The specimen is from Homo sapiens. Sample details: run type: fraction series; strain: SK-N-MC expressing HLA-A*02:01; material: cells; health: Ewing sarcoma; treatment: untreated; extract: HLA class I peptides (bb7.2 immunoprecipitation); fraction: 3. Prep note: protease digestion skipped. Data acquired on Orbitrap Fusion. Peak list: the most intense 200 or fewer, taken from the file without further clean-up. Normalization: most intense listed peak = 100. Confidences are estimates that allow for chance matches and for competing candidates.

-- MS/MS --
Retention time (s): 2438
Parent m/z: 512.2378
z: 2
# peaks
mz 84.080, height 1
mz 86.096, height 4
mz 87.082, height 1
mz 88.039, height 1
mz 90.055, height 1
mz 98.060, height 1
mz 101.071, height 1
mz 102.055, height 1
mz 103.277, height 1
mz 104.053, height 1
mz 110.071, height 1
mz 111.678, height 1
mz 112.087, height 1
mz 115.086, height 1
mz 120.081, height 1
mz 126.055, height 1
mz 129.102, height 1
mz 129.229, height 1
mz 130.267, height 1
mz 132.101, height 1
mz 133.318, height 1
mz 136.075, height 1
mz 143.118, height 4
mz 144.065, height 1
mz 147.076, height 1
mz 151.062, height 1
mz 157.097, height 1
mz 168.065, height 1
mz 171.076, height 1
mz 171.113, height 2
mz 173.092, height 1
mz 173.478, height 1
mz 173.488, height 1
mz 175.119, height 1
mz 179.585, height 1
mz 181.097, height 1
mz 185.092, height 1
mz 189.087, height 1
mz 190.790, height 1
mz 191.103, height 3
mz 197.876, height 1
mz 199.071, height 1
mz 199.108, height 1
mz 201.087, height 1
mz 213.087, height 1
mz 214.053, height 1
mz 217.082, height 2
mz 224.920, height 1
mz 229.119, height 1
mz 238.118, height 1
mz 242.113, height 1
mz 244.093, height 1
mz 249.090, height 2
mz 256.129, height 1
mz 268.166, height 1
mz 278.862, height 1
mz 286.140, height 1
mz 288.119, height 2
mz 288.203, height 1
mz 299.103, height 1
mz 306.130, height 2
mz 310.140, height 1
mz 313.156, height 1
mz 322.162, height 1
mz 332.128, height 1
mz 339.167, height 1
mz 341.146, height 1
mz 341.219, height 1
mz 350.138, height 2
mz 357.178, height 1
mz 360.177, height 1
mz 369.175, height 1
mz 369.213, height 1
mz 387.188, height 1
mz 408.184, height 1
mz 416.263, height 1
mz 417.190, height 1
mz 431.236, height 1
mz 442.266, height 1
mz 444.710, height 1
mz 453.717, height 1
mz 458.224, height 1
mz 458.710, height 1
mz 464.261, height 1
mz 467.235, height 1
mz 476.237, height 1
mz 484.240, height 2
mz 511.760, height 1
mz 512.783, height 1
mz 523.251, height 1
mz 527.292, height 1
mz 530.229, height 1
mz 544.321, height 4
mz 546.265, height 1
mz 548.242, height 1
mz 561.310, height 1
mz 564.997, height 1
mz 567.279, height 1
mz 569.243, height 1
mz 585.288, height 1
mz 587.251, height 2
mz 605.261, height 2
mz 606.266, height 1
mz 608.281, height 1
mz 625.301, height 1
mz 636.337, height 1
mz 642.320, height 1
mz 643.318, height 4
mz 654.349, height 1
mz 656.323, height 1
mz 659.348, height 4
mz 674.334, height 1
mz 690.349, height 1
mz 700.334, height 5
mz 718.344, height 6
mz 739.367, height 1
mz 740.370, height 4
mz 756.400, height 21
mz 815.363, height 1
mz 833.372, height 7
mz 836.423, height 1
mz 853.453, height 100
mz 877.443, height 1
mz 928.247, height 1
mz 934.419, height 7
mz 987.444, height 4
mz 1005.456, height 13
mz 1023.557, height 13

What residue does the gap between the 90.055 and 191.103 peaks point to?
That is a gap of 101.048, so it matches threonine (T) (residue mass 101.048).

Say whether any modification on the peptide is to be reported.
Yes. What should be reported: oxidation on M2.

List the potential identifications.
TM[Oxidation]TPTGIDTA (confidence 99%)

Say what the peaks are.
90.055 y1, 191.103 y2, 306.130 y3, 476.237 y5, 674.334 y7, 249.090 b2, 350.138 b3, 548.242 b5, 605.261 b6, 718.344 b7, 833.372 b8, 934.419 b9, 173.092 y2-H2O, 288.119 y3-H2O, 458.224 y5-H2O, 656.323 y7-H2O, 185.092 b2-CH4SO, 286.140 b3-CH4SO, 332.128 b3-H2O, 484.240 b5-CH4SO, 530.229 b5-H2O, 587.251 b6-H2O, 654.349 b7-CH4SO, 700.334 b7-H2O, 815.363 b8-H2O, 690.349 a7, 86.096 imm(L/I), 88.039 imm(D), 104.053 imm(M), 606.266 b6 13C

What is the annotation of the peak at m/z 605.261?
The ion at m/z 605.261 is b6, corresponding to the first 6 residues (TMTPTG), charge 1+.

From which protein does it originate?
Synergin gamma (SYNRG, Q9UMZ2), residues 310 to 319.